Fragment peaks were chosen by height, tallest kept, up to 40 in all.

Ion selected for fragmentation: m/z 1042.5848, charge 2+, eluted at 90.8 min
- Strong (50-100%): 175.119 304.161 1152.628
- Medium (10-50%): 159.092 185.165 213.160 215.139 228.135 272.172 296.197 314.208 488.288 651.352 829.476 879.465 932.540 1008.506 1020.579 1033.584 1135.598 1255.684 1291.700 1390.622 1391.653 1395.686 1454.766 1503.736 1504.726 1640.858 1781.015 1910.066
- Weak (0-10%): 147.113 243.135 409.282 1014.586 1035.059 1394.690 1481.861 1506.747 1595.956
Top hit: VITLWYRPPELLLGEER
Posterior probability: 0.90
Chemical formula: C98H154N24O26 | Mass error: +4.0 ppm | Explained intensity: 72% | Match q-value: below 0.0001 | Residues whose order the peaks leave open: V1-I2, L4-R7, P8-E10, L13-E15
Peak assignments:
y1	175.12
y2	304.16
y7	829.48
y10	1152.63
b2	213.16
b3	314.21
b7	932.54
b10	1255.68
b12	1481.86
b15	1781.02
b16	1910.07
y10-NH3	1135.60
y11-NH3	1291.70
y12-NH3	1454.77
y13-NH3	1640.86
b3-H2O	296.20
b4-H2O	409.28
a2	185.17
precursor-H2O^2	1033.58
IT internal	215.14
EL internal	243.14
immonium W	159.09

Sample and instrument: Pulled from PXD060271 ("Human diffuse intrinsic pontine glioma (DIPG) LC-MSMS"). In terms of species, the sample is from Homo sapiens. The proteins had been digested by trypsin. Setup: Q Exactive HF, HCD.